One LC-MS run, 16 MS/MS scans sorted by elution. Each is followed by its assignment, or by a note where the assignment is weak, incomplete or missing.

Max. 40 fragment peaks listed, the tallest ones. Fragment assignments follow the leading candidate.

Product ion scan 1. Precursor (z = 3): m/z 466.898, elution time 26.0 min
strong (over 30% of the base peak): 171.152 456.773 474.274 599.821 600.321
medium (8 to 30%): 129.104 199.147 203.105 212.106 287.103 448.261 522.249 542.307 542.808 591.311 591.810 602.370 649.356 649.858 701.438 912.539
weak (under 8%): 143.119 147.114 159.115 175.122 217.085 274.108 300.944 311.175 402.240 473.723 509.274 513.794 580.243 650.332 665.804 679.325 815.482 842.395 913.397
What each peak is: 147.114 = y1 +K, 679.325 = y5, 842.395 = y6 +Y, 159.115 = a2
Top candidate: VSEGIAYEEHHK
Match probability: 90%
Theoretical neutral mass: 1397.6575 Da
Bonds covered: 3 of 11

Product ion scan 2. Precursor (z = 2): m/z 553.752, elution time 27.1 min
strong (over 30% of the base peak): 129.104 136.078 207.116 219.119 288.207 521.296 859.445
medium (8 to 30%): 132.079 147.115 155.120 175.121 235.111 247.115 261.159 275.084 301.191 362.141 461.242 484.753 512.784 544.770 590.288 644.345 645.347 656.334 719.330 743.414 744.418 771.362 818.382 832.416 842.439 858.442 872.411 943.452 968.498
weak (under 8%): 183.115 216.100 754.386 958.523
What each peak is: 147.115 = y1 +K, 261.159 = y2 +N, 461.242 = y4 +AE, 590.288 = y5 +E, 719.330 = y6 +E, 832.416 = y7 +L, 275.084 = b2 +NC[Carbamidomethyl], 129.104 = y1-H2O
Top candidate: NC[Carbamidomethyl]LEEAENK
Match probability: 90%
Theoretical neutral mass: 1105.4710 Da
Bonds covered: 6 of 8
Likely interfering peptide: M[Oxidation]VDVNTQGPK (2+), giving 247.115 = b2, 301.191 = y3, 362.141 = b3, 644.345 = y6, 743.414 = y7, 858.442 = y8

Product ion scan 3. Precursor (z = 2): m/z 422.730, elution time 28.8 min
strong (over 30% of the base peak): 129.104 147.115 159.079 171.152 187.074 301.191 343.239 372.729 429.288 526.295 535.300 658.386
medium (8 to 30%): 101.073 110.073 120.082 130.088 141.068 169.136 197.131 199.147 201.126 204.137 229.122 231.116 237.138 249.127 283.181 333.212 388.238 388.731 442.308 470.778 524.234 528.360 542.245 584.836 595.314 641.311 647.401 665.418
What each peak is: 147.115 = y1 +K, 343.239 = y3 +PV, 442.308 = y4 +V, 658.386 = y6 +SE, 187.074 = b2 +DA, 129.104 = y1-H2O, 130.088 = y1-NH3, 159.079 = a2
Top candidate: DASEVPVK
Match probability: 99%
Theoretical neutral mass: 843.4338 Da
Bonds covered: 4 of 7
Source protein: DEAD-box ATP-dependent RNA helicase CshA (cshA, A0AAW8RAM1)
Protein positions: 429-436

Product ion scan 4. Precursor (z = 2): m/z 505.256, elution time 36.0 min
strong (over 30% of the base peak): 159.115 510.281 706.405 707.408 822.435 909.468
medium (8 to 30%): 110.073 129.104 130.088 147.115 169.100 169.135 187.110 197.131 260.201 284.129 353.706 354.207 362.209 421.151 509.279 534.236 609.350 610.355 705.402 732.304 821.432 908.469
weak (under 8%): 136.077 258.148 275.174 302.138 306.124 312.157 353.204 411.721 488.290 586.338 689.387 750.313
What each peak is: 147.115 = y1 +K, 260.201 = y2 +L, 306.124 = b3 +[Gln->pyro-Glu]-QGH, 421.151 = b4 +D, 534.236 = b5 +L, 750.313 = b7 +SE, 129.104 = y1-H2O, 130.088 = y1-NH3, 732.304 = b7-H2O, 110.073 = Imm-H
Top candidate: [Gln->pyro-Glu]-QGHDLSELK
Match probability: 90%
Theoretical neutral mass: 1008.4876 Da
Bonds covered: 5 of 8
Likely interfering peptide: VSDPVFSQK (2+), giving 187.110 = b2, 275.174 = y2, 302.138 = b3, 362.209 = y3, 509.279 = y4, 705.402 = y6

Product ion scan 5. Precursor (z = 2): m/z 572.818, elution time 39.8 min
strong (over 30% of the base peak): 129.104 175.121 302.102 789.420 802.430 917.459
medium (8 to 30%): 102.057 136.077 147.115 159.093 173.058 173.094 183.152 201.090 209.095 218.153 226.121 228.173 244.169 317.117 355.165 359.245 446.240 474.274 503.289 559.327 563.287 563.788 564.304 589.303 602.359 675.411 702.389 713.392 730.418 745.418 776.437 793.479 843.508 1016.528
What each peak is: 175.121 = y1 +R, 446.240 = y4 +GVD, 559.327 = y5 +I, 802.430 = y7 +GW, 917.459 = y8 +D, 1016.528 = y9 +V, 228.173 = b2 +KV, 564.304 = p-NH3++, 159.093 = Imm-W
Top candidate: KVDGWIGVDR
Match probability: 99%
Theoretical neutral mass: 1143.6037 Da
Bonds covered: 6 of 9

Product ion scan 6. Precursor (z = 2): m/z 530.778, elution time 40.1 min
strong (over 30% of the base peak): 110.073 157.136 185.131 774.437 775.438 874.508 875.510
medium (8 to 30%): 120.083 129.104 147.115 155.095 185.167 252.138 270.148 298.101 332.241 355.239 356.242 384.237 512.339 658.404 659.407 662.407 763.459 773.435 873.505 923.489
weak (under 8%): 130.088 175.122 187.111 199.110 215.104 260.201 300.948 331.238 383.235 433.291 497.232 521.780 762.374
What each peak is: 175.122 = y1 +R, 662.407 = y6, 763.459 = y7 +T, 923.489 = y8 +C[Carbamidomethyl], 298.101 = b2 +HC[Carbamidomethyl], 110.073 = Imm-H, 120.083 = Imm-F
Top candidate: HC[Carbamidomethyl]TGILFGR
Match probability: 99%
Theoretical neutral mass: 1059.5284 Da
Bonds covered: 4 of 8

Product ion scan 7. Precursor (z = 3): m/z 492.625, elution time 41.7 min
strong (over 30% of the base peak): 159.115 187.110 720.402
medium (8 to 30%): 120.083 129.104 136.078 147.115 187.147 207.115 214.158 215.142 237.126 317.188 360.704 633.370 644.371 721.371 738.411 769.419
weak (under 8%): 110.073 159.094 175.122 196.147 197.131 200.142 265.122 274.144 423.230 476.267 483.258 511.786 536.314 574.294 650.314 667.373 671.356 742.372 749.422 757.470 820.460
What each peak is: 175.122 = y1 +R, 667.373 = y6, 738.411 = y7 +A, 476.267 = y10++ +GGV, 511.786 = y11++ +A, 820.460 = y8-NH3, 214.158 = a2, 110.073 = Imm-H
Top candidate: QLVLAGGVAANHGLR
Match probability: 90%
Theoretical neutral mass: 1474.8368 Da
Bonds covered: 5 of 14
Source protein: tRNA N6-adenosine threonylcarbamoyltransferase (tsaD, A0A7Z8D0S6)
Protein positions: 267-281

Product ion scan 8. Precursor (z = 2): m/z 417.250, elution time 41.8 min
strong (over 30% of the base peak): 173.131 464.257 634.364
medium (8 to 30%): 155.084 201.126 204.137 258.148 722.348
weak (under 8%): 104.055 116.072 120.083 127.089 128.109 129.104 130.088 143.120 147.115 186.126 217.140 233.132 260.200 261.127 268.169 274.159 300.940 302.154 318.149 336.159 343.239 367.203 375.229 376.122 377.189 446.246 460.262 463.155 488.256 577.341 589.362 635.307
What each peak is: 147.115 = y1 +K, 375.229 = y3 +VE, 589.362 = y5 +LT, 130.088 = y1-NH3, 258.148 = y2-H2O, 217.140 = a2, 104.055 = Imm-M
Top candidate: MLLTVEK
Match probability: 90%
Theoretical neutral mass: 832.4728 Da
Bonds covered: 3 of 6

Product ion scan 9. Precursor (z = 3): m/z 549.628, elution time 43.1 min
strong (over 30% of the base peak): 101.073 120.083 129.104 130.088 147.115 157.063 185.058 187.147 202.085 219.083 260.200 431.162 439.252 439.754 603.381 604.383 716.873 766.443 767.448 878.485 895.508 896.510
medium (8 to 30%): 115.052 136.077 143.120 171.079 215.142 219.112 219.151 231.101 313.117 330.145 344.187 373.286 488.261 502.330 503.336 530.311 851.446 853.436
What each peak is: 147.115 = y1 +K, 716.873 = y13++, 215.142 = b2 +TL, 130.088 = y1-NH3, 330.145 = y6-NH3++, 187.147 = a2
Top candidate: TLTELEGKVDADEVK
Match probability: 60%
Next best: other (confidence 40%)

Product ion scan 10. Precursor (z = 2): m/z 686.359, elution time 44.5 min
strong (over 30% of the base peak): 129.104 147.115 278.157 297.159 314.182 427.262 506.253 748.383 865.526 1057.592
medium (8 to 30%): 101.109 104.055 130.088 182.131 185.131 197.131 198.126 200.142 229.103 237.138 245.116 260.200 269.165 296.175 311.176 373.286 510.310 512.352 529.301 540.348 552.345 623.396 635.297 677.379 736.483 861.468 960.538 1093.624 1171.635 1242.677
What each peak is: 245.116 = y2 +PE, 237.138 = b2 +VH
Top candidate: VHVEPSDIHLPE
Match probability: 45%
Next best: EARNLYHGHFK (confidence 10%); other (confidence 45%)

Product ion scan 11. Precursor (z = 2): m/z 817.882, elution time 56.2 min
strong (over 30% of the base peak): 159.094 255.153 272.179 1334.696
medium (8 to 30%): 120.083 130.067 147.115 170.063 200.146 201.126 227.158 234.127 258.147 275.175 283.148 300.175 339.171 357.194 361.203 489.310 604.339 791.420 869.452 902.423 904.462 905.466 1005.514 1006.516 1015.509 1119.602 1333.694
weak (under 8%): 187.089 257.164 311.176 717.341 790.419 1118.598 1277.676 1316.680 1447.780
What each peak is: 361.203 = y2 +WR, 717.341 = y6, 902.423 = y8 +NA, 1015.509 = y9 +L, 234.127 = a2, 120.083 = Imm-F, 159.094 = Imm-W
Top candidate: NFDGWLNASGPDWR
Match probability: 90%
Theoretical neutral mass: 1633.7274 Da
Bonds covered: 4 of 13

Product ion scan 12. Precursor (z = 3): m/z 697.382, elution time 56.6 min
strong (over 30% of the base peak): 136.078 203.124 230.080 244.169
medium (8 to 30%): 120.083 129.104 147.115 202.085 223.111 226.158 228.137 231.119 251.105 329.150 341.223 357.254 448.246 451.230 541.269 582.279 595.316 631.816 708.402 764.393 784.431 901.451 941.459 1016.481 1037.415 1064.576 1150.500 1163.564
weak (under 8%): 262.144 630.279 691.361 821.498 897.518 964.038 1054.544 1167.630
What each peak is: 147.115 = y1 +K, 244.169 = y2 +P, 784.431 = y7, 897.518 = y8 +L, 964.038 = y18++, 251.105 = b2 +YS, 129.104 = y1-H2O, 226.158 = y2-H2O, 223.111 = a2, 541.269 = internal PAEKD, 136.078 = Imm-Y
Top candidate: YSGTDLTTLLQLPAEKDPK
Match probability: 90%
Theoretical neutral mass: 2089.0943 Da
Bonds covered: 6 of 18
Likely interfering peptide: NDVDQLLFSVDK (2+), giving 230.080 = b2, 262.144 = y2, 329.150 = b3, 448.246 = y4, 595.316 = y5, 708.402 = y6, 1064.576 = y9

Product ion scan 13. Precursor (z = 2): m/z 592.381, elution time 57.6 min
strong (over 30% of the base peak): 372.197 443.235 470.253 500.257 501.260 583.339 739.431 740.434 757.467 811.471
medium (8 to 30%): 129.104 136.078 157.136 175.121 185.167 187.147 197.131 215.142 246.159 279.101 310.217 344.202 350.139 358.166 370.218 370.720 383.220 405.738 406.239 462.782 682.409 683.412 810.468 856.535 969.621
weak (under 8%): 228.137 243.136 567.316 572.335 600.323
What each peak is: 175.121 = y1 +R, 757.467 = y7, 856.535 = y8 +V, 969.621 = y9 +L, 215.142 = b2 +IT, 683.412 = y6-NH3, 740.434 = y7-NH3, 370.720 = y7-NH3++, 197.131 = b2-H2O, 310.217 = b3-H2O, 187.147 = a2
Top candidate: ITLVGTLLTPR
Match probability: 90%
Theoretical neutral mass: 1182.7336 Da
Bonds covered: 4 of 10

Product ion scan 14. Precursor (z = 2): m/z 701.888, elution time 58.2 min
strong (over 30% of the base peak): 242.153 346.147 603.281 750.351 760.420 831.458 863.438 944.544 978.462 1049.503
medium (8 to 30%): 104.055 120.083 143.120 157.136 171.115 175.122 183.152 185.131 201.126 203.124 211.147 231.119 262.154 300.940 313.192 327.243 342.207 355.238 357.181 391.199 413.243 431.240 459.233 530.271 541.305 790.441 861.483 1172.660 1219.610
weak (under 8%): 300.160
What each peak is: 175.122 = y1 +R, 760.420 = y7, 831.458 = y8 +A, 944.544 = y9 +L, 1172.660 = y11 +DI, 231.119 = b2 +MV, 346.147 = b3 +D, 459.233 = b4 +I, 203.124 = a2, 431.240 = a4, 342.207 = internal DIL, 413.243 = internal DILA, 104.055 = Imm-M, 120.083 = Imm-F
Top candidate: MVDILAPVGFGQR
Match probability: 99%
Theoretical neutral mass: 1401.7439 Da
Bonds covered: 6 of 12
Source protein: Transcription termination factor Rho (rho, A0A2R7ZVK2)
Protein positions: 161-173
Likely interfering peptide: LAGLADLFPDESR (2+), giving 185.131 = b2, 242.153 = b3, 262.154 = y2, 355.238 = b4, 391.199 = y3, 541.305 = b6, 603.281 = y5, 750.351 = y6, 863.438 = y7, 978.462 = y8, 1049.503 = y9, 1219.610 = y11

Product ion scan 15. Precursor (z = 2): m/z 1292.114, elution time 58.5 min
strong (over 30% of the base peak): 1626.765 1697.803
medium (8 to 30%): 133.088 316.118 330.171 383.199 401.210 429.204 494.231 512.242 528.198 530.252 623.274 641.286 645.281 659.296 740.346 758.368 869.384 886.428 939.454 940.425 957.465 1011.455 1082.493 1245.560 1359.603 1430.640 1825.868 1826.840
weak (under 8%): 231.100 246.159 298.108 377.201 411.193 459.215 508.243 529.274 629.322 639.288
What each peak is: 246.159 = y2 +AR, 377.201 = y3 +M, 508.243 = y4 +M, 639.288 = y5 +M, 869.384 = y7 +ET, 940.425 = y8 +A, 1011.455 = y9 +A, 1082.493 = y10 +A, 1245.560 = y11 +Y, 1359.603 = y12 +N, 1430.640 = y13 +A, 1626.765 = y15 +PV, 1697.803 = y16 +A, 1825.868 = y17 +Q, 316.118 = b3 +EAD, 429.204 = b4 +I, 530.252 = b5 +T, 659.296 = b6 +E, 758.368 = b7 +V, 886.428 = b8 +Q, 957.465 = b9 +A, 298.108 = b3-H2O, 411.193 = b4-H2O, 512.242 = b5-H2O, 641.286 = b6-H2O, 939.454 = b9-H2O, 401.210 = a4, 231.100 = internal TE, 330.171 = internal DIT, 459.215 = internal DITE
Top candidate: EADITEVQAPVANYAAAETMMMAR
Match probability: 99%
Theoretical neutral mass: 2582.1815 Da
Bonds covered: 18 of 23

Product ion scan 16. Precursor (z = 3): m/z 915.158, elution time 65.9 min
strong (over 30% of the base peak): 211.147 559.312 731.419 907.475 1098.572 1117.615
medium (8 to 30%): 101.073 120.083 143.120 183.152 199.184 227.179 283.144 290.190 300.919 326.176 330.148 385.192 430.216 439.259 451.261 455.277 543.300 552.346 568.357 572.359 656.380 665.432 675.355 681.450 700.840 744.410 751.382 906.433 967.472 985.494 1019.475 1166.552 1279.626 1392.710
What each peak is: 572.359 = y5, 744.410 = y7 +GD, 907.475 = y8 +Y, 1117.615 = y10 +PI, 559.312 = y10++, 227.179 = b2 +LI, 568.357 = b5 +PLM, 681.450 = b6 +I, 199.184 = a2, 455.277 = internal IPLM, 101.073 = Imm-Q
Top candidate: LIPLMITNGMDGEQLPIYGDGLNIR
Match probability: 90%
Theoretical neutral mass: 2742.4085 Da
Bonds covered: 7 of 24
Source protein: dTDP-glucose 4,6-dehydratase (rfbB, A0A4R9CNZ2)
Protein positions: 190-214
Likely interfering peptide: DPIIILFGEEATEDIR (2+), giving 326.176 = b3, 439.259 = b4, 552.346 = b5, 665.432 = b6, 1019.475 = y9, 1166.552 = y10, 1279.626 = y11

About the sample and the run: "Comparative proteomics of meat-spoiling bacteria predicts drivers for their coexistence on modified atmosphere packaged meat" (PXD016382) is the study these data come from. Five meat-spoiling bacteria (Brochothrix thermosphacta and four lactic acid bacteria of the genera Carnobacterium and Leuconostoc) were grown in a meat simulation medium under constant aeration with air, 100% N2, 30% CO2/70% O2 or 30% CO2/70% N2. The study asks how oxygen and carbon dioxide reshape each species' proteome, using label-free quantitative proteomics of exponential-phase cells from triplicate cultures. The sample: material: bacterial cells; medium: meat simulation medium; time: exponential growth phase. Digested with trypsin. Acquired on Q Exactive HF-X with HCD.